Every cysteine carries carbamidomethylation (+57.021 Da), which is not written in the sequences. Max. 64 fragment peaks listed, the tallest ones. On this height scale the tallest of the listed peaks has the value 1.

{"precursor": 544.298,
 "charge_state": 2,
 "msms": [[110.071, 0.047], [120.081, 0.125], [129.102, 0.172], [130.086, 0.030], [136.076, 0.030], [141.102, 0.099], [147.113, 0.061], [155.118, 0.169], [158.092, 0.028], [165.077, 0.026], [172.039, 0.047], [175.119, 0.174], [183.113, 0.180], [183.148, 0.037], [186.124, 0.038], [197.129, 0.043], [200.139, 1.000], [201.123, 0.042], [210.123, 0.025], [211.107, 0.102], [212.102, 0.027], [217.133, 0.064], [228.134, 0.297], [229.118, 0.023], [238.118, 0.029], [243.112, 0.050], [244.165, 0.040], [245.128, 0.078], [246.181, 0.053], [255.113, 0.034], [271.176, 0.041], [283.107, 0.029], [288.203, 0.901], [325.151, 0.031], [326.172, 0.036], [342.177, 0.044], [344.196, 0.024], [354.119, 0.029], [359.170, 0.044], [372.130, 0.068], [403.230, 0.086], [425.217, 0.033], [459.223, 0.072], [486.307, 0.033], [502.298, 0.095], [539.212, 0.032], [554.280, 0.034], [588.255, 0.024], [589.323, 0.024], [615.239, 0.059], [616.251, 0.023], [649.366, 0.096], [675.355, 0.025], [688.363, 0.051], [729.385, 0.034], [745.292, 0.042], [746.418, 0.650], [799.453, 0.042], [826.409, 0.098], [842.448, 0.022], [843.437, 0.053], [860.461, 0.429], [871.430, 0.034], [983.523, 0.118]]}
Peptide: NINPFVDLR (0.99)
Formula: C49H78N14O14
Matched intensity: 69%
Bonds covered: 7 of 8
Neutral mass: 1086.581 Da
Residues whose order the peaks leave open: N1-I2
What each peak is: a2+ at 200.139, y2+ at 288.203, y6+ at 746.418, y7+ at 860.461, b2+ at 228.134, y1+ at 175.119, immonium F at 120.081, b2-NH3+ at 211.107, y5+ at 649.366, y4+ at 502.298, y3+ at 403.230, internal-PF at 245.128, internal-PFVD at 459.223, internal-PF-CO at 217.133, y7-NH3+ at 843.437, internal-NPF at 359.170, b3+ at 342.177, internal-DL-CO at 201.123, y2-NH3+ at 271.176, b3-NH3+ at 325.151, y1-NH3+ at 158.092, internal-NP at 212.102, b2-H2O+ at 210.123, internal-PFV at 344.196, internal-DL at 229.118, y7-H2O+ at 842.448

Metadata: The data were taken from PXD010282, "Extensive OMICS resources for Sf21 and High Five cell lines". The study's record names Spodoptera frugiperda and Trichoplusia ni. The sample: strain: Sf21; material: cells; extract: tryptic peptides, high pH reversed-phase prefractionated; method: MaxQuant Andromeda peak list, HCD FTMS. Digested with trypsin. Note that fragments of known charge are reported as if singly charged.